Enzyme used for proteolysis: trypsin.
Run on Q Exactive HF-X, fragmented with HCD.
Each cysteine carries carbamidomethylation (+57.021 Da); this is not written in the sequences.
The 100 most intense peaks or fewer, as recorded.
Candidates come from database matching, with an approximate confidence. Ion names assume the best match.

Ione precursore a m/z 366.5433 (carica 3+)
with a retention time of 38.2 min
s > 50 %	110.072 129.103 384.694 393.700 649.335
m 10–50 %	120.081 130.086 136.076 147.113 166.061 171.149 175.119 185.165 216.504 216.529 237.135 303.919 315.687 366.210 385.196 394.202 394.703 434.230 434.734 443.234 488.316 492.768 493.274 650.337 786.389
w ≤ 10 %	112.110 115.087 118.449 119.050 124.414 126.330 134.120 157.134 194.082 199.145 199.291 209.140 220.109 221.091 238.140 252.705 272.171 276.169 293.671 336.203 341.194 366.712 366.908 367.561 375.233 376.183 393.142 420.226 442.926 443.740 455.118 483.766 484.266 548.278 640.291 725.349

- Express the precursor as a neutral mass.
  1096.608 Da, where the mass equals 3 times (m/z − 1.00728).

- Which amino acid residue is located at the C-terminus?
  Lysine, symbol K.

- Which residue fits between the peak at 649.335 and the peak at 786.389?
  The observed gap, 137.054, agrees with the residue mass of histidine (H), 137.059.

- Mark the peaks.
  147.113 y1
420.226 y3
548.278 y4
649.335 y5
786.389 y6
393.700 y6^2
443.234 y7^2
492.768 y8^2
129.103 y1-H2O
130.086 y1-NH3
384.694 y6-H2O^2
434.230 y7-H2O^2
483.766 y8-H2O^2
185.165 a2
171.149 VV-CO internal
199.145 VV internal
209.140 VH-CO internal
237.135 VH internal
336.203 VVH internal
110.072 immonium H
238.140 VH internal+i
385.196 y6-H2O^2+i
394.202 y6^2+i
394.703 y6^2+2i
434.734 y7-H2O^2+i
484.266 y8-H2O^2+i
493.274 y8^2+i
650.337 y5+i

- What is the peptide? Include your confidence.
  IVVHTQCIK
Confidence: 99%

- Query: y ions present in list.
  y1, y3, y4, y5, y6, y7 and y8.

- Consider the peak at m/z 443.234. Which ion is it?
  mz=443.234; ion=y7^2; description=the last 7 residues (VHTQCIK), charge 2+

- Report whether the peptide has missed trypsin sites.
  No site was missed.